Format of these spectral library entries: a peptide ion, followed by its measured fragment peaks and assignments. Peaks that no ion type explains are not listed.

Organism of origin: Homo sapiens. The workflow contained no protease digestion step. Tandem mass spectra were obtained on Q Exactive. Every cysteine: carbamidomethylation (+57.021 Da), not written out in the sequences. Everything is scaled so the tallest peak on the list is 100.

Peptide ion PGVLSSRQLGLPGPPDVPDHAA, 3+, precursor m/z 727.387
mz=110.072 | relInt=11 | ann=immonium H
mz=127.087 | relInt=4 | ann=a2
mz=155.082 | relInt=20 | ann=b2
mz=209.103 | relInt=3 | ann=HA internal
mz=254.150 | relInt=14 | ann=b3
mz=298.151 | relInt=5 | ann=y3
mz=310.140 | relInt=2 | ann=PPD internal
mz=339.239 | relInt=3 | ann=a4
mz=367.235 | relInt=3 | ann=b4
mz=411.193 | relInt=2 | ann=y8^2
mz=464.217 | relInt=6 | ann=PGPPD internal
mz=469.775 | relInt=3 | ann=b9^2
mz=510.231 | relInt=20 | ann=y5
mz=563.284 | relInt=4 | ann=PGPPDV internal
mz=609.299 | relInt=10 | ann=y6
mz=621.288 | relInt=3 | ann=PPDVPD internal
mz=821.380 | relInt=19 | ann=y8
mz=863.947 | relInt=3 | ann=y17^2
mz=918.437 | relInt=68 | ann=y9
mz=967.569 | relInt=6 | ann=a10
mz=975.449 | relInt=12 | ann=y10
mz=995.564 | relInt=39 | ann=b10
mz=1072.510 | relInt=93 | ann=y11
mz=1080.656 | relInt=47 | ann=a11
mz=1108.646 | relInt=100 | ann=b11
mz=1205.698 | relInt=6 | ann=b12
mz=1234.734 | relInt=3 | ann=a13
mz=1262.723 | relInt=22 | ann=b13
mz=1813.917 | relInt=14 | ann=y18
mz=1927.007 | relInt=10 | ann=y19
Match confidence: 0.99

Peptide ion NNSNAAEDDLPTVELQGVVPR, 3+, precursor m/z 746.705
mz=171.113 | relInt=8 | ann=PT-CO internal
mz=175.119 | relInt=10 | ann=y1
mz=181.097 | relInt=21 | ann=PT-H2O internal
mz=199.108 | relInt=13 | ann=PT internal
mz=212.066 | relInt=8 | ann=b2-NH3
mz=229.093 | relInt=18 | ann=b2
mz=229.117 | relInt=7 | ann=DL internal
mz=242.150 | relInt=5 | ann=LQ internal
mz=255.145 | relInt=11 | ann=y2-NH3
mz=272.171 | relInt=60 | ann=y2
mz=280.166 | relInt=9 | ann=PTV-H2O internal
mz=298.175 | relInt=4 | ann=PTV internal
mz=316.124 | relInt=5 | ann=b3
mz=371.240 | relInt=40 | ann=y3
mz=427.219 | relInt=21 | ann=DLPT internal
mz=430.165 | relInt=4 | ann=b4
mz=470.310 | relInt=11 | ann=y4
mz=484.178 | relInt=9 | ann=b5-NH3
mz=501.205 | relInt=22 | ann=b5
mz=527.331 | relInt=83 | ann=y5
mz=540.302 | relInt=6 | ann=PTVEL internal
mz=555.216 | relInt=8 | ann=b6-NH3
mz=572.241 | relInt=7 | ann=b6
mz=638.363 | relInt=9 | ann=y6-NH3
mz=655.388 | relInt=64 | ann=y6
mz=668.362 | relInt=6 | ann=PTVELQ internal
mz=684.260 | relInt=8 | ann=b7-NH3
mz=701.285 | relInt=6 | ann=b7
mz=768.473 | relInt=49 | ann=y7
mz=897.513 | relInt=67 | ann=y8
mz=914.319 | relInt=7 | ann=b9-NH3
mz=931.335 | relInt=24 | ann=b9
mz=996.583 | relInt=29 | ann=y9
mz=1026.411 | relInt=6 | ann=b10-H2O
mz=1027.400 | relInt=24 | ann=b10-NH3
mz=1044.421 | relInt=24 | ann=b10
mz=1097.632 | relInt=22 | ann=y10
mz=1176.678 | relInt=27 | ann=y11-H2O
mz=1194.685 | relInt=100 | ann=y11
mz=1224.511 | relInt=12 | ann=b12-H2O
mz=1323.580 | relInt=11 | ann=b13-H2O
mz=1470.633 | relInt=5 | ann=b14
Match confidence: 0.99